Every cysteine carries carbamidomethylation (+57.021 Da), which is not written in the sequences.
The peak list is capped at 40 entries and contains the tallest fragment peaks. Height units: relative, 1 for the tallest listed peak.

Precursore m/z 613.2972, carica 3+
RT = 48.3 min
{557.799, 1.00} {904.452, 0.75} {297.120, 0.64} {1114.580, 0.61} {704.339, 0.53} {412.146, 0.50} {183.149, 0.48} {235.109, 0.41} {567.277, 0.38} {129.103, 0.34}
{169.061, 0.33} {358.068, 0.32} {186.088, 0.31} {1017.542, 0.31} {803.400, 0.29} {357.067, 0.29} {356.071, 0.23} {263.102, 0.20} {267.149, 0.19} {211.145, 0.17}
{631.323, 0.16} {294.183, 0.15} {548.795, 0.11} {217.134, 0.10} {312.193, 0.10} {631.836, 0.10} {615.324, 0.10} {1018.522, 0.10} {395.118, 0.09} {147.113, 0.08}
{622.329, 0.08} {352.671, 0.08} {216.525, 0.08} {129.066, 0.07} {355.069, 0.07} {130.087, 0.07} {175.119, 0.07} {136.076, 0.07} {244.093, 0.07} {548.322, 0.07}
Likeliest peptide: EGQDFFPLTVHYQEK
Assignment confidence: confident
Other possibilities: none in contention
Calculated monoisotopic mass: 1836.8683 Da
Error: +0.8 ppm
Bonds covered: 8 of 14
Residues the ladder does not order: E1-F5, Y12-E14
Explained peaks:
- 147.113: y1
- 567.277: y4
- 704.339: y5
- 352.671: y5²⁺
- 803.400: y6
- 904.452: y7
- 1017.542: y8
- 1114.580: y9
- 557.799: y9²⁺
- 631.323: y10²⁺
- 129.103: y1-H2O
- 130.087: y1-NH3
- 548.795: y9-H2O²⁺
- 622.329: y10-H2O²⁺
- 169.061: b2-H2O
- 297.120: b3-H2O
- 412.146: b4-H2O
- 183.149: internal PL-CO
- 186.088: internal GQ
- 211.145: internal PL
- 235.109: internal DF-CO
- 244.093: internal QD
- 263.102: internal DF
- 294.183: internal PLT-H2O
- 312.193: internal PLT
- 548.322: internal PLTVH
- 136.076: immonium Y

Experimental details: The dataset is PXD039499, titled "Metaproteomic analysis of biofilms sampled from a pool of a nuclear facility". Conditions of this sample: organism: biofilm bacterial community (Sphingomonas, Caulobacter, Acidovorax); material: biofilm scraped from pool wall; setting: storage pool for radioactive materials in a nuclear facility. Digestion was done with trypsin. The experiment used Q Exactive HF as its mass spectrometer.